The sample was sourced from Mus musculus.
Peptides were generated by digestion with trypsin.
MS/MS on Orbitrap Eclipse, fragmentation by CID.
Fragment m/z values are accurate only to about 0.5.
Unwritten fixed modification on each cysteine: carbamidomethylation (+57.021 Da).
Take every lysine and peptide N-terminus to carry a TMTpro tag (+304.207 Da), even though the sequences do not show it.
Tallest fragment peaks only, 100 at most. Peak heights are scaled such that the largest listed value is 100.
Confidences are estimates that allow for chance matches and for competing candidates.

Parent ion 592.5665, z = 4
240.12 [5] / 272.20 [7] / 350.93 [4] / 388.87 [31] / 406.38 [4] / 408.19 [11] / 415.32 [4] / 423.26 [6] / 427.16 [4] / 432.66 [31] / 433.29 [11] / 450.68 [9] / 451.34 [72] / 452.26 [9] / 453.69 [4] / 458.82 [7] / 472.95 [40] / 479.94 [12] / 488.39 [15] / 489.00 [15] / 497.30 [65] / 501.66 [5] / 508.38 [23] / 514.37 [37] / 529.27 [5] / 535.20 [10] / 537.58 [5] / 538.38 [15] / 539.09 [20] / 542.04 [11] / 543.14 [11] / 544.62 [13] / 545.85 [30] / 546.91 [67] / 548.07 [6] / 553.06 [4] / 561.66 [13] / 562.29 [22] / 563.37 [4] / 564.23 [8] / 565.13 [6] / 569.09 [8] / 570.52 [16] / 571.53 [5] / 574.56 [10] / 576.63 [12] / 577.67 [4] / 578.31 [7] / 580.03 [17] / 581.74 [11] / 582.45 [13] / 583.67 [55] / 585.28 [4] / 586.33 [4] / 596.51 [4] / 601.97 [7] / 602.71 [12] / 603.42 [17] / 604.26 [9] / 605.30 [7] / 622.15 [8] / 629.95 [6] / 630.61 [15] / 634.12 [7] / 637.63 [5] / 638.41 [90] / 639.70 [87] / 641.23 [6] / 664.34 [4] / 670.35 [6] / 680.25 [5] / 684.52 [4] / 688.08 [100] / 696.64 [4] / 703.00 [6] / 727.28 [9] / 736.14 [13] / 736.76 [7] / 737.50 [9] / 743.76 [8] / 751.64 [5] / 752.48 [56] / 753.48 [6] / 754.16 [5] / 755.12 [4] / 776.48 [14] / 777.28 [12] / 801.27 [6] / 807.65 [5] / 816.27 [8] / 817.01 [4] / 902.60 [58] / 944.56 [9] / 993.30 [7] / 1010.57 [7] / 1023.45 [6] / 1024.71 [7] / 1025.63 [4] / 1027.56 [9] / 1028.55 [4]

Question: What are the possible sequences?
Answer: TESNQEVANPEHYIK
Est. probability: 99%

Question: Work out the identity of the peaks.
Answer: 688.08 is y9(2+) or b10(2+); 638.41 is y8(2+); 639.70 is b9(2+); 451.34 is y1; 546.91 is b7(2+); 497.30 is y5(2+) or b6(2+); 902.60 is b13(2+); 752.48 is y10(2+) or b11(2+); 545.85 is y6(2+); 582.45 is b8(2+); 602.71 is y7(2+); 535.20 is b2; 452.26 is y1 isotope; 727.28 is y3; 622.15 is b3; 406.38 is b1

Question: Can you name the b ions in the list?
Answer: b1, b2, b3, b7, b8, b9 and b13.

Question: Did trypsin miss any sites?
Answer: None present.